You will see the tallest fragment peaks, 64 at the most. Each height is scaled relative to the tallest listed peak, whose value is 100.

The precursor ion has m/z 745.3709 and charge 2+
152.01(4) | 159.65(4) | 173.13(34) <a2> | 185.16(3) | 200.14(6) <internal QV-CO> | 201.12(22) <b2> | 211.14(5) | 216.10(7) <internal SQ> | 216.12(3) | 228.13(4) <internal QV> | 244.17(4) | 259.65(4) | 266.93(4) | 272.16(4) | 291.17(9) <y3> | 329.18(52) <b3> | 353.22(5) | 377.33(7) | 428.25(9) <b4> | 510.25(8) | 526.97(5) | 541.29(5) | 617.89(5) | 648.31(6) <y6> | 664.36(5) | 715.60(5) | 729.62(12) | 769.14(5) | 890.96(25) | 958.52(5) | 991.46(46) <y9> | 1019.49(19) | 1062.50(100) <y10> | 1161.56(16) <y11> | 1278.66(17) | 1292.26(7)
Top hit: SLQVASQQGNWSGK, probability 0.90
Matched intensity: 64%; Cleavages seen: 6 of 13; From protein: Superkiller complex protein 3 (Skic3, F8VPK0); Residues: 1425-1438; Order not fixed by the main ion series: S1-L2, S6-Q8, G9-W11, S12-K14

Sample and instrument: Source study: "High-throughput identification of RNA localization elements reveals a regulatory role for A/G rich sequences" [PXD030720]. Taxon: Mus musculus. Digestion enzyme: trypsin. Run on Q Exactive HF. The software merged each recognised isotope cluster into one peak at charge 1.